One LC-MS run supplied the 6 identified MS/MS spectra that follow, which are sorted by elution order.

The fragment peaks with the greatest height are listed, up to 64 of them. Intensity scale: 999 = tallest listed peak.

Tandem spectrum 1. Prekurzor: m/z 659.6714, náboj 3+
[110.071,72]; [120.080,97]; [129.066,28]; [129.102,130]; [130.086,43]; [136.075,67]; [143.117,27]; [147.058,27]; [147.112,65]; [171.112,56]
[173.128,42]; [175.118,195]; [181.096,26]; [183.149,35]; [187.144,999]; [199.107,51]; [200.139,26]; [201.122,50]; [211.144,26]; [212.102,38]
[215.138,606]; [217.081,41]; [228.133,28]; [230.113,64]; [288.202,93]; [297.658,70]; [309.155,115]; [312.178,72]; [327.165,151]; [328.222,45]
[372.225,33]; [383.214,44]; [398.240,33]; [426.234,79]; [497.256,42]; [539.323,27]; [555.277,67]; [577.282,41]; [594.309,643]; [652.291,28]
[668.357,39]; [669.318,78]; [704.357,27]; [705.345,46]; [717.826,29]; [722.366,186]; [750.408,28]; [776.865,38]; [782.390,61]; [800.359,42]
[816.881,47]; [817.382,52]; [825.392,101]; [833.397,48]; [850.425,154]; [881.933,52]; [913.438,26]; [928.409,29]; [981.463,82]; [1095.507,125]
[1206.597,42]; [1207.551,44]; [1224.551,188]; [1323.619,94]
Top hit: TILPTQVENMQQPNAHR, 0.99
Assigned peaks:
[110.071,72] (immonium H); [120.080,97] (unknown); [129.066,28] (unknown); [129.102,130] (unknown); [130.086,43] (unknown); [136.075,67] (unknown); [143.117,27] (unknown); [147.058,27] (unknown); [147.112,65] (unknown); [171.112,56] (internal-PT-28)
[173.128,42] (unknown); [175.118,195] (y1); [181.096,26] (internal-PT-18); [183.149,35] (internal-LP-28); [187.144,999] (a2); [199.107,51] (internal-PT); [200.139,26] (internal-QV-28); [201.122,50] (unknown); [211.144,26] (internal-LP); [212.102,38] (internal-PN)
[215.138,606] (b2); [217.081,41] (unknown); [228.133,28] (internal-QV); [230.113,64] (internal-TQ); [288.202,93] (unknown); [297.658,70] (y5^2); [309.155,115] (internal-PTQ-18); [312.178,72] (y2); [327.165,151] (internal-PTQ); [328.222,45] (b3)
[372.225,33] (unknown); [383.214,44] (y3); [398.240,33] (unknown); [426.234,79] (internal-PTQV); [497.256,42] (y4); [539.323,27] (unknown); [555.277,67] (internal-PTQVE); [577.282,41] (y5-17); [594.309,643] (y5); [652.291,28] (unknown)
[668.357,39] (unknown); [669.318,78] (internal-PTQVEN); [704.357,27] (unknown); [705.345,46] (y6-17); [717.826,29] (y12-17^2); [722.366,186] (y6); [750.408,28] (unknown); [776.865,38] (y13^2); [782.390,61] (unknown); [800.359,42] (unknown)
[816.881,47] (y14-17^2); [817.382,52] (y14-17^2 M+1); [825.392,101] (y14^2); [833.397,48] (y7-17); [850.425,154] (y7); [881.933,52] (y15^2); [913.438,26] (unknown); [928.409,29] (unknown); [981.463,82] (y8); [1095.507,125] (y9)
[1206.597,42] (unknown); [1207.551,44] (unknown); [1224.551,188] (y10); [1323.619,94] (y11)

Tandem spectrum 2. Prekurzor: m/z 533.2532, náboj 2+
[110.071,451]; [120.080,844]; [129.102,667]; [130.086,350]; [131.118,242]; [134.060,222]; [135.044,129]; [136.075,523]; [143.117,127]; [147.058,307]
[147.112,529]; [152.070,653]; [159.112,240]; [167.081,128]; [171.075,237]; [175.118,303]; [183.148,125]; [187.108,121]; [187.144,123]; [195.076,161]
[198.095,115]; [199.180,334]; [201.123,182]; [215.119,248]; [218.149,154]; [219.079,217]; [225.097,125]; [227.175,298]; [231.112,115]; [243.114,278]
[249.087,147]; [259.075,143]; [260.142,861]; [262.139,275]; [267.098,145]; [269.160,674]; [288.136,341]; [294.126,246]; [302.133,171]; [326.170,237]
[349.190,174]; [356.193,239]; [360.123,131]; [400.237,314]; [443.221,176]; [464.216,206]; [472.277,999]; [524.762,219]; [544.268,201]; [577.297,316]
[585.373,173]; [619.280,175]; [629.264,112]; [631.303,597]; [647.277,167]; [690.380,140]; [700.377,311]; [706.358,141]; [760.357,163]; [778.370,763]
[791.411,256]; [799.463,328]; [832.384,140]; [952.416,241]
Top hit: LC[+71.0371]FSTSSHL, 0.90
Assigned peaks:
[110.071,451] (immonium H); [120.080,844] (immonium F); [129.102,667] (unknown); [130.086,350] (unknown); [131.118,242] (unknown); [134.060,222] (unknown); [135.044,129] (unknown); [136.075,523] (unknown); [143.117,127] (unknown); [147.058,307] (unknown)
[147.112,529] (unknown); [152.070,653] (unknown); [159.112,240] (unknown); [167.081,128] (unknown); [171.075,237] (unknown); [175.118,303] (unknown); [183.148,125] (unknown); [187.108,121] (unknown); [187.144,123] (unknown); [195.076,161] (unknown)
[198.095,115] (unknown); [199.180,334] (unknown); [201.123,182] (unknown); [215.119,248] (unknown); [218.149,154] (unknown); [219.079,217] (unknown); [225.097,125] (unknown); [227.175,298] (unknown); [231.112,115] (unknown); [243.114,278] (unknown)
[249.087,147] (unknown); [259.075,143] (unknown); [260.142,861] (a2); [262.139,275] (unknown); [267.098,145] (unknown); [269.160,674] (y2); [288.136,341] (b2); [294.126,246] (unknown); [302.133,171] (unknown); [326.170,237] (unknown)
[349.190,174] (unknown); [356.193,239] (y3); [360.123,131] (unknown); [400.237,314] (unknown); [443.221,176] (y4); [464.216,206] (unknown); [472.277,999] (unknown); [524.762,219] (unknown); [544.268,201] (y5); [577.297,316] (unknown)
[585.373,173] (unknown); [619.280,175] (unknown); [629.264,112] (unknown); [631.303,597] (y6); [647.277,167] (unknown); [690.380,140] (unknown); [700.377,311] (unknown); [706.358,141] (unknown); [760.357,163] (y7-18); [778.370,763] (y7)
[791.411,256] (unknown); [799.463,328] (unknown); [832.384,140] (unknown); [952.416,241] (y8)

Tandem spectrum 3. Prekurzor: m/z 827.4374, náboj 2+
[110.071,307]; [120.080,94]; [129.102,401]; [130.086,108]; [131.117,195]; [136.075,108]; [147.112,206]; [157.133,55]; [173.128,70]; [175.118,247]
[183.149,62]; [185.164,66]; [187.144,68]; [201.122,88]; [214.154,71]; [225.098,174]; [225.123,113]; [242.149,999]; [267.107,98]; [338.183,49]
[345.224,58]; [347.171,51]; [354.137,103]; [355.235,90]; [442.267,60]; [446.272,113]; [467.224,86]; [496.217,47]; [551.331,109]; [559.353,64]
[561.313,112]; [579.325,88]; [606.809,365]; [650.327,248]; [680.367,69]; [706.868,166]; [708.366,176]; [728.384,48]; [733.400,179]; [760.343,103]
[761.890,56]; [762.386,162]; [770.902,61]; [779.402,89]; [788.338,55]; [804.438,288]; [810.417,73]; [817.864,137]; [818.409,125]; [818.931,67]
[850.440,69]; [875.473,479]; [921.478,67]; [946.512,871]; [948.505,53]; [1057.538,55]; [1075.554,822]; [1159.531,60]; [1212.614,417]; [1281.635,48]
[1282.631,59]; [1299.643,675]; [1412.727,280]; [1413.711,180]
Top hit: LQISHEAAAC[+71.0371]ITGLR, 0.90
Assigned peaks:
[110.071,307] (immonium H); [120.080,94] (unknown); [129.102,401] (unknown); [130.086,108] (unknown); [131.117,195] (unknown); [136.075,108] (unknown); [147.112,206] (unknown); [157.133,55] (unknown); [173.128,70] (internal-IS-28); [175.118,247] (y1)
[183.149,62] (unknown); [185.164,66] (unknown); [187.144,68] (unknown); [201.122,88] (internal-IS); [214.154,71] (a2); [225.098,174] (internal-SH); [225.123,113] (b2-17); [242.149,999] (b2); [267.107,98] (internal-HE); [338.183,49] (internal-ISH)
[345.224,58] (y3); [347.171,51] (unknown); [354.137,103] (internal-SHE); [355.235,90] (b3); [442.267,60] (b4); [446.272,113] (y4); [467.224,86] (internal-ISHE); [496.217,47] (unknown); [551.331,109] (a5); [559.353,64] (y5)
[561.313,112] (b5-18); [579.325,88] (b5); [606.809,365] (y11^2); [650.327,248] (y12^2); [680.367,69] (a6); [706.868,166] (y13^2); [708.366,176] (b6); [728.384,48] (unknown); [733.400,179] (y6); [760.343,103] (unknown)
[761.890,56] (y14-18^2); [762.386,162] (unknown); [770.902,61] (y14^2); [779.402,89] (b7); [788.338,55] (unknown); [804.438,288] (y7); [810.417,73] (unknown); [817.864,137] (unknown); [818.409,125] (unknown); [818.931,67] (precursor-17^2)
[850.440,69] (b8); [875.473,479] (y8); [921.478,67] (b9); [946.512,871] (y9); [948.505,53] (unknown); [1057.538,55] (y10-18); [1075.554,822] (y10); [1159.531,60] (unknown); [1212.614,417] (y11); [1281.635,48] (y12-18)
[1282.631,59] (y12-18 M+1); [1299.643,675] (y12); [1412.727,280] (y13); [1413.711,180] (unknown)

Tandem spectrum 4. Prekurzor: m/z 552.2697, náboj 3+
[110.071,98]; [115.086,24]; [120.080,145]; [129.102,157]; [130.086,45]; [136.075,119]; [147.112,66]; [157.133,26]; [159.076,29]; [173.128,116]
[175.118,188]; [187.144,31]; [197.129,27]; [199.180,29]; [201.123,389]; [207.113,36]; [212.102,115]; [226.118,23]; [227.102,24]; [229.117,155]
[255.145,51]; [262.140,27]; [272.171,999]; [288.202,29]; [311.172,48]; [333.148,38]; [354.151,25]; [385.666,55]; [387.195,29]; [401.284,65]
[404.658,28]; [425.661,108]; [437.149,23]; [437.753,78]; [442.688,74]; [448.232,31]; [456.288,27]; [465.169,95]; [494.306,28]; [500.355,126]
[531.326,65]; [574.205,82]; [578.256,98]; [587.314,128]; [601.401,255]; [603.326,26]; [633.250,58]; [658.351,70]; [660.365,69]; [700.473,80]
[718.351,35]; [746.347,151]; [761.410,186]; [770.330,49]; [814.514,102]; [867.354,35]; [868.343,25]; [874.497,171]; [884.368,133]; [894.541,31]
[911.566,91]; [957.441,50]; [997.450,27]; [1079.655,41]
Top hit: NPVHC[+71.0371]FDLASLDPR, 0.90
Assigned peaks:
[110.071,98] (immonium H); [115.086,24] (unknown); [120.080,145] (immonium F); [129.102,157] (unknown); [130.086,45] (unknown); [136.075,119] (unknown); [147.112,66] (unknown); [157.133,26] (unknown); [159.076,29] (unknown); [173.128,116] (unknown)
[175.118,188] (y1); [187.144,31] (unknown); [197.129,27] (unknown); [199.180,29] (unknown); [201.123,389] (unknown); [207.113,36] (unknown); [212.102,115] (b2); [226.118,23] (unknown); [227.102,24] (unknown); [229.117,155] (unknown)
[255.145,51] (y2-17); [262.140,27] (unknown); [272.171,999] (y2); [288.202,29] (unknown); [311.172,48] (b3); [333.148,38] (unknown); [354.151,25] (unknown); [385.666,55] (unknown); [387.195,29] (y3); [401.284,65] (unknown)
[404.658,28] (unknown); [425.661,108] (unknown); [437.149,23] (internal-C[+71.0371]FD); [437.753,78] (unknown); [442.688,74] (b7^2); [448.232,31] (b4); [456.288,27] (unknown); [465.169,95] (unknown); [494.306,28] (unknown); [500.355,126] (unknown)
[531.326,65] (unknown); [574.205,82] (internal-HC[+71.0371]FD); [578.256,98] (b10^2); [587.314,128] (y5); [601.401,255] (unknown); [603.326,26] (unknown); [633.250,58] (unknown); [658.351,70] (y6); [660.365,69] (unknown); [700.473,80] (unknown)
[718.351,35] (unknown); [746.347,151] (unknown); [761.410,186] (unknown); [770.330,49] (internal-PVHC[+71.0371]FD); [814.514,102] (unknown); [867.354,35] (b7-17); [868.343,25] (unknown); [874.497,171] (unknown); [884.368,133] (b7); [894.541,31] (unknown)
[911.566,91] (unknown); [957.441,50] (unknown); [997.450,27] (b8); [1079.655,41] (unknown)
Another precursor seems to contribute: IPDHDPAPNVTVLLR, charge 3, m/z 552.97; its peaks: y2 288.20, y3 401.28, y4 500.36, y5 601.40, y6 700.47, b7 746.35, y7 814.51, y8 911.57, b9 957.44, y10 1079.66

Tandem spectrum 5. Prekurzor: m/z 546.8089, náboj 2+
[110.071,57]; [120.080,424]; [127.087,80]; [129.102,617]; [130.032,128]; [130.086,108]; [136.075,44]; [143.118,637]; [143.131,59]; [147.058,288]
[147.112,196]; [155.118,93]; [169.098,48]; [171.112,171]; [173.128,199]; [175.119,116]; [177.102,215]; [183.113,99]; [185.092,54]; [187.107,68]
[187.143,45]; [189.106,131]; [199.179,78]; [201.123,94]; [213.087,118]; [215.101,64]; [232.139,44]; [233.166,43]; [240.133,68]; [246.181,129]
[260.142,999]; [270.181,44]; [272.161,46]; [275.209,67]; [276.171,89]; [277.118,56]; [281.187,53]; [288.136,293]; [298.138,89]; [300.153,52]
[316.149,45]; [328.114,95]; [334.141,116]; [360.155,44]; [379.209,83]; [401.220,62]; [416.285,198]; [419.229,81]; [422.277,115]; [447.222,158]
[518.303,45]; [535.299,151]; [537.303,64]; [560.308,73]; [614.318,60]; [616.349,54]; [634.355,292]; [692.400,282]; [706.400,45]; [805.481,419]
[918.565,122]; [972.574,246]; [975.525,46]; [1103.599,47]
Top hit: C[+71.0371]LIFEGLVK, 0.90
Assigned peaks:
[110.071,57] (unknown); [120.080,424] (immonium F); [127.087,80] (unknown); [129.102,617] (y1-18); [130.032,128] (unknown); [130.086,108] (y1-17); [136.075,44] (unknown); [143.118,637] (unknown); [143.131,59] (unknown); [147.058,288] (a1)
[147.112,196] (y1); [155.118,93] (unknown); [169.098,48] (unknown); [171.112,171] (unknown); [173.128,199] (unknown); [175.119,116] (unknown); [177.102,215] (unknown); [183.113,99] (unknown); [185.092,54] (unknown); [187.107,68] (unknown)
[187.143,45] (unknown); [189.106,131] (unknown); [199.179,78] (unknown); [201.123,94] (unknown); [213.087,118] (unknown); [215.101,64] (unknown); [232.139,44] (unknown); [233.166,43] (unknown); [240.133,68] (unknown); [246.181,129] (y2)
[260.142,999] (a2); [270.181,44] (internal-GLV); [272.161,46] (unknown); [275.209,67] (unknown); [276.171,89] (unknown); [277.118,56] (unknown); [281.187,53] (unknown); [288.136,293] (b2); [298.138,89] (unknown); [300.153,52] (internal-EGL)
[316.149,45] (unknown); [328.114,95] (unknown); [334.141,116] (internal-FEG); [360.155,44] (unknown); [379.209,83] (unknown); [401.220,62] (b3); [416.285,198] (y4); [419.229,81] (unknown); [422.277,115] (unknown); [447.222,158] (internal-IFEG)
[518.303,45] (unknown); [535.299,151] (unknown); [537.303,64] (unknown); [560.308,73] (unknown); [614.318,60] (unknown); [616.349,54] (unknown); [634.355,292] (unknown); [692.400,282] (y6); [706.400,45] (unknown); [805.481,419] (y7)
[918.565,122] (y8); [972.574,246] (unknown); [975.525,46] (unknown); [1103.599,47] (unknown)

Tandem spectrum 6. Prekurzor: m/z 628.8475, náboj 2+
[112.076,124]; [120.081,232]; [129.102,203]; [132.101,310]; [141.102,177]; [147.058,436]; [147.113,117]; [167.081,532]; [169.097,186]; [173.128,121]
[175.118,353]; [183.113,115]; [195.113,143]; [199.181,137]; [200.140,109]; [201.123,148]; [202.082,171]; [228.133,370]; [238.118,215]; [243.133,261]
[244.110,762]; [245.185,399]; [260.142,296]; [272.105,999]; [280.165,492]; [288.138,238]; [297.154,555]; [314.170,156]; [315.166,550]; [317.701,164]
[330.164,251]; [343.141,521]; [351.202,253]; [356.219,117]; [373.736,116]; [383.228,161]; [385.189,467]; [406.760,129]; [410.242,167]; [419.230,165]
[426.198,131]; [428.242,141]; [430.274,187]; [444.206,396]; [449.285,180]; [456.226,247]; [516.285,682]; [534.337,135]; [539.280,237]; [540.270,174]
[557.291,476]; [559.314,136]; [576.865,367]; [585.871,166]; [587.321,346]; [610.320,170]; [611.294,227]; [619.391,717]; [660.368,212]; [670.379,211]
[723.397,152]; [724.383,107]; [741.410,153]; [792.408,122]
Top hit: INSIEIAPC[+71.0371]LL, 0.90
Assigned peaks:
[112.076,124] (unknown); [120.081,232] (unknown); [129.102,203] (unknown); [132.101,310] (y1); [141.102,177] (unknown); [147.058,436] (unknown); [147.113,117] (unknown); [167.081,532] (unknown); [169.097,186] (unknown); [173.128,121] (unknown)
[175.118,353] (unknown); [183.113,115] (unknown); [195.113,143] (unknown); [199.181,137] (unknown); [200.140,109] (a2); [201.123,148] (unknown); [202.082,171] (unknown); [228.133,370] (b2); [238.118,215] (unknown); [243.133,261] (unknown)
[244.110,762] (unknown); [245.185,399] (y2); [260.142,296] (unknown); [272.105,999] (unknown); [280.165,492] (unknown); [288.138,238] (unknown); [297.154,555] (b3-18); [314.170,156] (internal-EIA); [315.166,550] (b3); [317.701,164] (unknown)
[330.164,251] (internal-SIE); [343.141,521] (internal-APC[+71.0371]); [351.202,253] (unknown); [356.219,117] (internal-IEI); [373.736,116] (unknown); [383.228,161] (unknown); [385.189,467] (internal-PC[+71.0371]L); [406.760,129] (unknown); [410.242,167] (b4-18); [419.230,165] (y3)
[426.198,131] (unknown); [428.242,141] (unknown); [430.274,187] (unknown); [444.206,396] (internal-NSIE); [449.285,180] (unknown); [456.226,247] (internal-IAPC[+71.0371]); [516.285,682] (y4); [534.337,135] (unknown); [539.280,237] (b5-18); [540.270,174] (b5-17)
[557.291,476] (b5); [559.314,136] (unknown); [576.865,367] (unknown); [585.871,166] (unknown); [587.321,346] (y5); [610.320,170] (unknown); [611.294,227] (unknown); [619.391,717] (unknown); [660.368,212] (unknown); [670.379,211] (b6)
[723.397,152] (b7-18); [724.383,107] (b7-17); [741.410,153] (b7); [792.408,122] (unknown)

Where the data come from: Sample source (organism): Homo sapiens. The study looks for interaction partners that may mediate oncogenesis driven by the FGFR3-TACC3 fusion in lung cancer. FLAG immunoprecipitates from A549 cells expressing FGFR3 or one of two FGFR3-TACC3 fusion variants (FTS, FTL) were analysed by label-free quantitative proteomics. Digestion protease: trypsin. Fragment spectra were generated by HCD and measured on Orbitrap Exploris 480.